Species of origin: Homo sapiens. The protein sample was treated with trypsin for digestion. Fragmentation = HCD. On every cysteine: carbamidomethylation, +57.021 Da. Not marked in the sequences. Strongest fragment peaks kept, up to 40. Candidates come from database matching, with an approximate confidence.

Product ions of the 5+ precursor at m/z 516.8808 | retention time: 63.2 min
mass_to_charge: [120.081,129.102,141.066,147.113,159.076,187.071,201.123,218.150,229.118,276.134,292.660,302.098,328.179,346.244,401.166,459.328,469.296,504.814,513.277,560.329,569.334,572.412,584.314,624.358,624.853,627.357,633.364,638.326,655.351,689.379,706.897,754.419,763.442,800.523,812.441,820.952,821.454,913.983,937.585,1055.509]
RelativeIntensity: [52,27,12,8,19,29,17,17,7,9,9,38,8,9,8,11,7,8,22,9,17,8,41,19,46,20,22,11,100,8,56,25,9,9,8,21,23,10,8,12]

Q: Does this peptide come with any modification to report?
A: The answer is no.

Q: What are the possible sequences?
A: QRVEAAVGEDLFQEAHEVILKAK
Assignment confidence: 0.99

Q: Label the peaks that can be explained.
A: 120.081 [imm. F]; 129.102 [y1-H2O]; 147.113 [y1]; 159.076 [int(GE-CO)]; 187.071 [int(GE)]; 201.123 [y2-NH3]; 218.150 [y2]; 229.118 [int(VE)]; 276.134 [int(FQ)]; 292.660 [b5^2]; 302.098 [int(GED)]; 328.179 [b6^2]; 346.244 [y3]; 401.166 [int(VGED)]; 459.328 [y4]; 469.296 [y8^2]; 504.814 [y9^2]; 513.277 [b4]; 560.329 [y10-H2O^2]; 569.334 [y10^2]; 572.412 [y5]; 584.314 [b5]; 624.358 [y11-H2O^2]; 624.853 [y11-NH3^2]; 627.357 [a6]; 633.364 [y11^2]; 638.326 [b6-NH3]; 655.351 [b6]; 706.897 [y12^2]; 754.419 [b7]; 763.442 [y13^2]; 800.523 [y7]; 812.441 [y14-NH3^2]; 820.952 [y14^2]; 821.454 [y14^2 13C]; 913.983 [y16^2]; 937.585 [y8]; 1055.509 [b10]